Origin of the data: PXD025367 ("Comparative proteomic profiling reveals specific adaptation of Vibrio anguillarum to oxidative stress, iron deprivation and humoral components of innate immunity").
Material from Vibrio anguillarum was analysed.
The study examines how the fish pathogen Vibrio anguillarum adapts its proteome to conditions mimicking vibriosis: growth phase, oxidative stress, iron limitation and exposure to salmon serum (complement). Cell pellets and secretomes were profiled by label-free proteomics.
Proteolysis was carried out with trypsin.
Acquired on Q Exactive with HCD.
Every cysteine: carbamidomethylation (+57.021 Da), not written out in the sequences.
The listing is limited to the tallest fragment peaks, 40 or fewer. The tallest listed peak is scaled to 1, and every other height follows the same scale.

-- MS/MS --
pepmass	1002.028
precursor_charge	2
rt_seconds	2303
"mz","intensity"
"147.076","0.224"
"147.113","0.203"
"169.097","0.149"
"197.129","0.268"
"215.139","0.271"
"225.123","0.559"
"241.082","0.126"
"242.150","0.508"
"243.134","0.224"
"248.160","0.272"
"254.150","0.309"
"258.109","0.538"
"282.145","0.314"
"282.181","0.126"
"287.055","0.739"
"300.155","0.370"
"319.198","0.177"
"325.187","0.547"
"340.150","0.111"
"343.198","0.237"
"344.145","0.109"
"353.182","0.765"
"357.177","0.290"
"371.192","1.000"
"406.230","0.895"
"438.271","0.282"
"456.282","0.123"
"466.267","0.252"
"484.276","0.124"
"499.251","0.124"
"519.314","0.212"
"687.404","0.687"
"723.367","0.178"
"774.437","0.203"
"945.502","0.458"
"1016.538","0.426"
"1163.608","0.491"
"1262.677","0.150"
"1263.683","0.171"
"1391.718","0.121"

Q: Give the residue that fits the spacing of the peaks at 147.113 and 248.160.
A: The difference is 101.047, which corresponds to threonine (T), residue mass 101.048.

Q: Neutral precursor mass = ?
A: The m/z less the proton mass (1.00728), all multiplied by 2, is 2002.041 Da.

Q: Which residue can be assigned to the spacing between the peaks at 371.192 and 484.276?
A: Delta = 113.084; match: leucine or isoleucine (L/I) (residue mass 113.084).

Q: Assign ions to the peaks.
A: y_1 147.113 | internal PA 169.097 | a_2 215.139 | b_2-H2O 225.123 | internal IQ 242.150 | b_2 243.134 | y_2 248.160 | internal QE 258.109 | b_3-H2O 282.145 | internal PAI 282.181 | b_3 300.155 | y_3 319.198 | a_4 343.198 | b_4-H2O 353.182 | internal QEV 357.177 | b_4 371.192 | y_4 406.230 | a_5 456.282 | b_5-H2O 466.267 | b_5 484.276 | y_5 519.314 | y_7 687.404 | b_7-H2O 723.367 | y_8 774.437 | y_10 945.502 | y_11 1016.538 | y_12 1163.608 | y_13 1262.677 | y_13 isotope 1263.683 | y_14 1391.718

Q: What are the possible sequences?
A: {"ELGAIQEVFAGNSPAISATK": 0.99}

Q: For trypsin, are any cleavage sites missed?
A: No, none.

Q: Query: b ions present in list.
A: b2, b3, b4 and b5.